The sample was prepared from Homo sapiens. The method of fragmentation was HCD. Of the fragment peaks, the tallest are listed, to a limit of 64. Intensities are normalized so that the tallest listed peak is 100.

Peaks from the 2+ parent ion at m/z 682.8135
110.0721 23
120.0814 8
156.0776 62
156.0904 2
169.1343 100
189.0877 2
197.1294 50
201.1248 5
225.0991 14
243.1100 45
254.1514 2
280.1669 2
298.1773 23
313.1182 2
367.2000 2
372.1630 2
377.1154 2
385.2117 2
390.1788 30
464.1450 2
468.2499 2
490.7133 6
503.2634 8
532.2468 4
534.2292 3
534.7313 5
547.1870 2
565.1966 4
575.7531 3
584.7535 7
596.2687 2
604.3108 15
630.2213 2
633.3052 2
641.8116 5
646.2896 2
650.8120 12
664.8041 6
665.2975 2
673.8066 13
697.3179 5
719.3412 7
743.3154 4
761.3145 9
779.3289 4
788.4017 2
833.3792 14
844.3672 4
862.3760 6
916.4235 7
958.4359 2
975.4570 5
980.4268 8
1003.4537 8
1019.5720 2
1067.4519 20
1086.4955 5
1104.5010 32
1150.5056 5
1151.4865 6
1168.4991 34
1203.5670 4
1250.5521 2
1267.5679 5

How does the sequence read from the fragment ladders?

With m/z 682.8135 and charge 2+, the precursor has a neutral mass of 1363.612 Da.

y ladder (C-terminus first), start = water + proton (19.018):
y1 156.0776: +137.0598 = H
y2 243.1100: +87.0324 = S
y3 390.1788: +147.0688 = F
y4 503.2634: +113.0846 = L/I
y5 604.3108: +101.0474 = T
y6 719.3412: +115.0304 = D
y7 833.3792: +114.0380 = N
y8 980.4268: +147.0476 = M(+15.99)
y9 1067.4519: +87.0251 = S
y10 1168.4991: +101.0472 = T
y11 1267.5679: +99.0688 = V
Whole peptide (MH+) minus the last y ion: 97.05 = P

The b series is read from the N-terminus and starts from a proton (1.007):
b2 197.1294: +196.1221 = a gap (could be P + V, in either order)
b3 298.1773: +101.0479 = T
b4 385.2117: +87.0344 = S
b5 532.2468: +147.0351 = M(+15.99)
b6 646.2896: +114.0428 = N
b7 761.3145: +115.0249 = D
b9 975.4570: +214.1425 = a gap (could be L/I + T, in either order)
Difference between MH+ less water and the last b ion: 371.15 = an open gap

Match = PVTSM(+15.99)NDTLFSH, mass (calc.) = 1363.608 Da. The masses do not tell L from I, so that choice is not read from the ladders.

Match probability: 99%
Peak identities:
156.0776 y1
243.1100 y2
390.1788 y3
503.2634 y4
604.3108 y5
719.3412 y6
833.3792 y7
980.4268 y8
490.7133 y8++
1067.4519 y9
534.2292 y9++
1168.4991 y10
584.7535 y10++
1267.5679 y11
197.1294 b2
298.1773 b3
385.2117 b4
532.2468 b5
646.2896 b6
761.3145 b7
975.4570 b9
225.0991 y2-H2O
916.4235 y8-CH4SO
1003.4537 y9-CH4SO
575.7531 y10-H2O++
1203.5670 y11-CH4SO
1250.5521 y11-NH3
280.1669 b3-H2O
367.2000 b4-H2O
468.2499 b5-CH4SO
697.3179 b7-CH4SO
1104.5010 b10-H2O
169.1343 a2
650.8120 parent-CH4SO++
673.8066 parent-H2O++
189.0877 int. TS
201.1248 int. VT
377.1154 int. M(+15.99)ND
464.1450 int. SM(+15.99)ND
110.0721 imm H
120.0814 imm F